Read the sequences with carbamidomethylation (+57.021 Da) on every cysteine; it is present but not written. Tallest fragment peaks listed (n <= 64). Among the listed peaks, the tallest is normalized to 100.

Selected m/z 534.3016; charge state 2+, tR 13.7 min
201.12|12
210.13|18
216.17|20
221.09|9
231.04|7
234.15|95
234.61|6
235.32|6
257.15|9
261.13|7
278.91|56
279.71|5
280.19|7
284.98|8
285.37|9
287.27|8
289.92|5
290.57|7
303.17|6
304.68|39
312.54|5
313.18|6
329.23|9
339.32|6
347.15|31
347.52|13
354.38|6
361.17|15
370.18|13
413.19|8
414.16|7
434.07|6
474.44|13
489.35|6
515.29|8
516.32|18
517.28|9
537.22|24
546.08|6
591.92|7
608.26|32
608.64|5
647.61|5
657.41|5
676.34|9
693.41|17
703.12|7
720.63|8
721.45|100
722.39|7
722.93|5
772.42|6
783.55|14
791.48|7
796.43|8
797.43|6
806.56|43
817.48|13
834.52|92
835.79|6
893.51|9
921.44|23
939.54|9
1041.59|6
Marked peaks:
  216.17 y2-18
  234.15 y2
  257.15 a2
  285.37 b2
  304.68 b5^2
  329.23 y3-18
  347.15 y3
  361.17 b6^2
  537.22 b4
  608.26 b5
  693.41 a6
  721.45 b6
  722.39 b6+i
  783.55 y7
  817.48 b7-17
  834.52 b7
  893.51 a8
  921.44 b8
  939.54 y8
Best match: QRHDALISK
Assignment confidence: 0.99
Other candidates: none close
Modified residues: none
Formula: C45H78N16O14
Monoisotopic mass: 1066.5883 Da
Bond coverage: 7 of 8
Measured neutral mass: 1066.589 Da

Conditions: Proteolysis was carried out with trypsin. The peptide ions were fragmented by HCD. The fragment scans are low resolution (about ±0.5 m/z).